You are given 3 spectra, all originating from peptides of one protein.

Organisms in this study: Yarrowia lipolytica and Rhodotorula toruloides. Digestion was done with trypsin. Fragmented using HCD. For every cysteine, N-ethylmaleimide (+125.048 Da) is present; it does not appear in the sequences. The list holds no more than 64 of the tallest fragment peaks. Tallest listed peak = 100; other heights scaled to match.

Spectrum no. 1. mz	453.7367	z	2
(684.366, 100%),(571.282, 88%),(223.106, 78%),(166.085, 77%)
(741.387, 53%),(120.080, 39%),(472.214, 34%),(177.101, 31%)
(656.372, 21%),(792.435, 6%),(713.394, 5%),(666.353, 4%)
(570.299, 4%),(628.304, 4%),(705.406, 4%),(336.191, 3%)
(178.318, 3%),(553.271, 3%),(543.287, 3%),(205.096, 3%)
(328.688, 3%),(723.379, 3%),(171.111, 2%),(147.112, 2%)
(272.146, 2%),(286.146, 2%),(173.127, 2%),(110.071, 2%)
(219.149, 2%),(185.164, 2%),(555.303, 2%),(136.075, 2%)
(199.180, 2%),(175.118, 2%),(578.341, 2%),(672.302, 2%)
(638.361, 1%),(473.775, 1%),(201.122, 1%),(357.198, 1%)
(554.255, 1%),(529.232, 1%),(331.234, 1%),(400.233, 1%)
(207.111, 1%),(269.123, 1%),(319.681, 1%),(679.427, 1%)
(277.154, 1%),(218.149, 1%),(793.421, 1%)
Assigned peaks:
166.085	y1
223.106	y2
336.191	y3
472.214	b4
571.282	b5
684.366	b6
741.387	b7
205.096	y2-H2O
269.123	b2-NH3
553.271	b5-H2O
554.255	b5-NH3
666.353	b6-H2O
723.379	b7-H2O
543.287	a5
656.372	a6
713.394	a7
171.111	int(IG)
120.080	immonium F
Sequence: ERADVIGF
Estimated probability: 99%

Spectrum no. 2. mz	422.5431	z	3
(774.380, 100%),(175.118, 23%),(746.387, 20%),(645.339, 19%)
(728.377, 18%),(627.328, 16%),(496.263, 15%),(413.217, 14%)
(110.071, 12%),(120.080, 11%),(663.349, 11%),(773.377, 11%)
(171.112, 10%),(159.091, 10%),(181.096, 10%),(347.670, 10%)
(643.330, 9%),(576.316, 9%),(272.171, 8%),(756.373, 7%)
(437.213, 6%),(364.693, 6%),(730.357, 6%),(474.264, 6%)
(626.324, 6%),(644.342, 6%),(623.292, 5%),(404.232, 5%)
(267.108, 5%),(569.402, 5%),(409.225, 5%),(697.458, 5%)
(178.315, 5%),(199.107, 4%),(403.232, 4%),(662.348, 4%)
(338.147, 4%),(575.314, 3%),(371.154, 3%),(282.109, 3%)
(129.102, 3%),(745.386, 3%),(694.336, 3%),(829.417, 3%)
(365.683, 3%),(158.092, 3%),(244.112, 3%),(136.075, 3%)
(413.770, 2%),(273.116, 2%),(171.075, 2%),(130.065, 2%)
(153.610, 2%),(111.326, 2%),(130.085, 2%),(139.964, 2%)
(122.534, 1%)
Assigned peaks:
175.118	y1
272.171	y2
409.225	y3
496.263	y4
643.330	y5
829.417	y6
267.108	b2
338.147	b3
437.213	b4
623.292	b5
158.092	y1-NH3
110.071	immonium H
120.080	immonium F
159.091	immonium W
Sequence: HEAVWFSHPR
Estimated probability: 99%

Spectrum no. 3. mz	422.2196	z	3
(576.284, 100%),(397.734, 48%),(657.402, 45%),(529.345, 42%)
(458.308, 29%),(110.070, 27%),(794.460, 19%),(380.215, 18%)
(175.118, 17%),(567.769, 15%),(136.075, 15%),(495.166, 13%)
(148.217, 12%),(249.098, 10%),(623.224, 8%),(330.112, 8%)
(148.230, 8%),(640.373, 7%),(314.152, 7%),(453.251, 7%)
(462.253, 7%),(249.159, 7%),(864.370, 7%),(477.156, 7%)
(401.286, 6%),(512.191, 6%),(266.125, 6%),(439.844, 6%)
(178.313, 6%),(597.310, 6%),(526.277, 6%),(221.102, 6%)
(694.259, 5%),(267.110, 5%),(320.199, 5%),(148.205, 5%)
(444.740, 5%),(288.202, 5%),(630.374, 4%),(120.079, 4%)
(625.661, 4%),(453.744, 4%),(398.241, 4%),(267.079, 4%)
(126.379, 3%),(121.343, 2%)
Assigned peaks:
175.118	y1
288.202	y2
401.286	y3
458.308	y4
529.345	y5
657.402	y6
794.460	y7
397.734	y7++
462.253	y8++
576.284	y9++
864.370	b7
640.373	y6-NH3
453.744	y8-NH3++
567.769	y9-NH3++
314.152	a2
266.125	int(HQ)
267.110	int(Q[Deamidated]H)
495.166	int(CQ[Deamidated]H)
623.224	int(CQ[Deamidated]HQ)
110.070	immonium H
Sequence: ICQ[Deamidated]HQAGLIR
Estimated probability: 99%

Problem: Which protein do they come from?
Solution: FGENESH: predicted gene_6.216 protein (FGENESH: predicted gene_6.216, A0A061B553, Rhodotorula toruloides).

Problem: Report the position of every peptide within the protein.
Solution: HEAVWFSHPR (3-12), ICQHQAGLIR (23-32), ERADVIGF (45-52).

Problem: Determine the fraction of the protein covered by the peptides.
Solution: Coverage: 28 of 56 residues, 50%.